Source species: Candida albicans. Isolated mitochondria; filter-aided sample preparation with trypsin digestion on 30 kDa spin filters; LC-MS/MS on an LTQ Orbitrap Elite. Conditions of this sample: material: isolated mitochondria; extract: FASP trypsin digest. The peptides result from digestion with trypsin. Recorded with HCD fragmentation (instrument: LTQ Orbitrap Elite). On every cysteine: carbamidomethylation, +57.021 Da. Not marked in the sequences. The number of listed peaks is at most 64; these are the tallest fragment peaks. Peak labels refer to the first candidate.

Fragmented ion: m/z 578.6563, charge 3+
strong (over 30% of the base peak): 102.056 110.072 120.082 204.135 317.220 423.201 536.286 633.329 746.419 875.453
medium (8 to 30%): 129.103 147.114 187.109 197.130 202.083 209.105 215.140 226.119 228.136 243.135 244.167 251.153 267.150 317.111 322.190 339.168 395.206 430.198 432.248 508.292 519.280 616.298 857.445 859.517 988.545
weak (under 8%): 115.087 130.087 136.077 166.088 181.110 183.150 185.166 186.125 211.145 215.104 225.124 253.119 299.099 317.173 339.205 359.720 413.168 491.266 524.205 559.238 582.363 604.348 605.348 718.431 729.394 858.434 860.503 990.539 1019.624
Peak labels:
E immonium 102.06
H immonium 110.07
y1-H2O 129.10
y1-NH3 130.09
y1 147.11
int(AH-CO) 181.11
int(LP-CO) 183.15
y2-H2O 186.13
a2 187.11
int(NS) 202.08
y2 204.14
int(AH) 209.11
int(LP) 211.15
b2 215.10
int(IE-CO) 215.14
int(IE-H2O) 225.12
int(LN) 228.14
int(IE) 243.14
int(HL) 251.15
int(NSD-H2O) 299.10
int(NSD) 317.11
b6++ 317.17
y3 317.22
int(AHL) 322.19
a4 395.21
b4 423.20
int(LNSD) 430.20
y4 432.25
a5 508.29
y5 519.28
b5 536.29
y6-NH3 616.30
a7 718.43
b7 746.42
y8-H2O 857.45
y8 875.45
b9 988.55
Putative peptide: DVAHLPLIELNSDLGK, firm, 99%
Protein: MICOS complex subunit MIC60 (MIC60, Q5A044); Protein positions: 195-210; Precursor neutral mass: 1732.947 Da; Order not fixed by the main ion series: D1-V2, A3-H4, L10-N11